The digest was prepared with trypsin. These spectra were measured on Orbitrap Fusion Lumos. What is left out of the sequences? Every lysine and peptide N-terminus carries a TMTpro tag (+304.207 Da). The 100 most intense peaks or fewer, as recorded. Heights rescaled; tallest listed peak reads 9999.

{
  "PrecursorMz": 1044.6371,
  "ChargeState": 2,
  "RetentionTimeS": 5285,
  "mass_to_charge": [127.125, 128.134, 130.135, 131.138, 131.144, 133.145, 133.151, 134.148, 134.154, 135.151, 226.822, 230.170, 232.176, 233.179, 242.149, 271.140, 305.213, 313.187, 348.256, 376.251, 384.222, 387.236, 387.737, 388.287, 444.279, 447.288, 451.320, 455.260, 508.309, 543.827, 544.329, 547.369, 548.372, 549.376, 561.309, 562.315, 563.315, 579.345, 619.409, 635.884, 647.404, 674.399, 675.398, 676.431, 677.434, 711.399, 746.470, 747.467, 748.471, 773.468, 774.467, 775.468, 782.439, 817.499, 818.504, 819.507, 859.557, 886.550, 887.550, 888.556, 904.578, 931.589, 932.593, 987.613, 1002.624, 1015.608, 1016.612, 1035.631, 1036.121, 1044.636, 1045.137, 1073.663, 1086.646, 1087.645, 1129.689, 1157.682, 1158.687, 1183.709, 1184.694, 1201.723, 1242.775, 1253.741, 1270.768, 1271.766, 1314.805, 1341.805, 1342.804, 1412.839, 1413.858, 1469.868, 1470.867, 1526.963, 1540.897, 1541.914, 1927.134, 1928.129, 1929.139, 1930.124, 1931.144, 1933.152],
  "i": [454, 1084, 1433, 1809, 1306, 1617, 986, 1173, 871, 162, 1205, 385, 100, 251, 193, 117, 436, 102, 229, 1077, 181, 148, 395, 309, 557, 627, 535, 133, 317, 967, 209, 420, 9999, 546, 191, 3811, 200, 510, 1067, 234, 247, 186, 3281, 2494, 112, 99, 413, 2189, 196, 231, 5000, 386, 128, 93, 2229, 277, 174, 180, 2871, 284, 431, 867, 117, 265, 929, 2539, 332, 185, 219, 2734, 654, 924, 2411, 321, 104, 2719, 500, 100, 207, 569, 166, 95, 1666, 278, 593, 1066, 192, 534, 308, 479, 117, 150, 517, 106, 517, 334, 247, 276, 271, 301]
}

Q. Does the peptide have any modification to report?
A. No modifications to list.

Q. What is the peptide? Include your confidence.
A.
#1 AADIVLQAAIAAGAPK 0.99

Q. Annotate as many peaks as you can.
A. [(451.320, "y1"), (548.372, "y2"), (619.409, "y3"), (676.431, "y4"), (747.467, "y5"), (818.504, "y6"), (931.589, "y7"), (1002.624, "y8"), (1073.663, "y9"), (1201.723, "y10"), (1314.805, "y11"), (1526.963, "y13"), (376.251, "b1"), (447.288, "b2"), (562.315, "b3"), (675.398, "b4"), (774.467, "b5"), (887.550, "b6"), (1015.608, "b7"), (1086.646, "b8"), (1157.682, "b9"), (1270.768, "b10"), (1341.805, "b11"), (1412.839, "b12"), (1469.868, "b13"), (1540.897, "b14"), (1184.694, "y10-17"), (1253.741, "b10-17"), (348.256, "a1"), (647.404, "a4"), (746.470, "a5"), (859.557, "a6"), (987.613, "a7"), (1129.689, "a9"), (1242.775, "a10"), (1035.631, "precursor-18(2+)"), (1044.636, "precursor(2+)"), (242.149, "int LQ"), (271.140, "int QAA"), (313.187, "int LQA"), (384.222, "int LQAA"), (305.213, "cleaved tag"), (127.125, "reporter"), (128.134, "reporter"), (130.135, "reporter"), (131.138, "reporter"), (131.144, "reporter"), (133.145, "reporter"), (133.151, "reporter"), (134.148, "reporter"), (134.154, "reporter"), (135.151, "reporter"), (549.376, "y2+i"), (563.315, "b3+i"), (677.434, "y4+i"), (748.471, "y5+i"), (775.468, "b5+i"), (819.507, "y6+i"), (888.556, "b6+i"), (932.593, "y7+i"), (1016.612, "b7+i"), (1045.137, "precursor(2+)+i"), (1087.645, "b8+i"), (1158.687, "b9+i"), (1271.766, "b10+i"), (1342.804, "b11+i"), (1470.867, "b13+i")]

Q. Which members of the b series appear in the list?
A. b1, b2, b3, b4, b5, b6, b7, b8, b9, b10, b11, b12, b13 and b14.

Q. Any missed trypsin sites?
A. No, none.

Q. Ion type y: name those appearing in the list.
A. y1, y2, y3, y4, y5, y6, y7, y8, y9, y10, y11 and y13.

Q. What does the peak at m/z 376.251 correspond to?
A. m/z 376.251: b1, the first residue (A), charge 1+.